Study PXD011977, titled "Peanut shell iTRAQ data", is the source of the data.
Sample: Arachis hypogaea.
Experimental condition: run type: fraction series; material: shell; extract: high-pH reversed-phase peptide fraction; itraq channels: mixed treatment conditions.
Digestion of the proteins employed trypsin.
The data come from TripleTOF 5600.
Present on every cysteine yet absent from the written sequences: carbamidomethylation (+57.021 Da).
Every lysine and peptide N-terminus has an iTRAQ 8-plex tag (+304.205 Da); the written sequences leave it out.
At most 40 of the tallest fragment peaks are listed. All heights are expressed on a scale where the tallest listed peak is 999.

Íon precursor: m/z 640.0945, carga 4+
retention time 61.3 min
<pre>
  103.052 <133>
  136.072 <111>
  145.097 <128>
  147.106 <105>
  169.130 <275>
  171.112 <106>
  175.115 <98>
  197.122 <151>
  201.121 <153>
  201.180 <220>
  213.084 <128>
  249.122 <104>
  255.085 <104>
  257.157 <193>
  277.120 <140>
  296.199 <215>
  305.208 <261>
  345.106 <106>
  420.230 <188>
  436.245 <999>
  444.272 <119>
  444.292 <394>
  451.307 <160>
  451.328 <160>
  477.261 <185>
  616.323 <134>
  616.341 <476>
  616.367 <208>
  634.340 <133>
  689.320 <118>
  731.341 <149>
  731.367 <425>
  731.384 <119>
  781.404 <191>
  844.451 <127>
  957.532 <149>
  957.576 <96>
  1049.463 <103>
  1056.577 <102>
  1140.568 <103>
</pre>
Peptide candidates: {"MPTFFETFPVVLIDGDGIVR": "strong"}
Elemental formula: C113[13C]7H185N26[15N]O32S
Monoisotopic mass: 2556.3605 Da
Mass error: -4.5 ppm
Intensity explained: 29%
Bonds covered: 5 of 19
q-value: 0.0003
Precursor neutral mass: 2556.349 Da
Annotated peaks:
<pre>
  103.052 <133> unassigned
  136.072 <111> unassigned
  145.097 <128> unassigned
  147.106 <105> unassigned
  169.130 <275> unassigned
  171.112 <106> unassigned
  175.115 <98> unassigned
  197.122 <151> unassigned
  201.121 <153> unassigned
  201.180 <220> unassigned
  213.084 <128> unassigned
  249.122 <104> unassigned
  255.085 <104> unassigned
  257.157 <193> y(2)-NH3
  277.120 <140> unassigned
  296.199 <215> internal PVV
  305.208 <261> unassigned
  345.106 <106> internal DGDG
  420.230 <188> unassigned
  436.245 <999> unassigned
  444.272 <119> unassigned
  444.292 <394> y(4)
  451.307 <160> unassigned
  451.328 <160> unassigned
  477.261 <185> unassigned
  616.323 <134> unassigned
  616.341 <476> y(6)
  616.367 <208> unassigned
  634.340 <133> unassigned
  689.320 <118> unassigned
  731.341 <149> unassigned
  731.367 <425> y(7)
  731.384 <119> unassigned
  781.404 <191> unassigned
  844.451 <127> y(8)
  957.532 <149> y(9)
  957.576 <96> unassigned
  1049.463 <103> unassigned
  1056.577 <102> unassigned
  1140.568 <103> b(7)-H2O
</pre>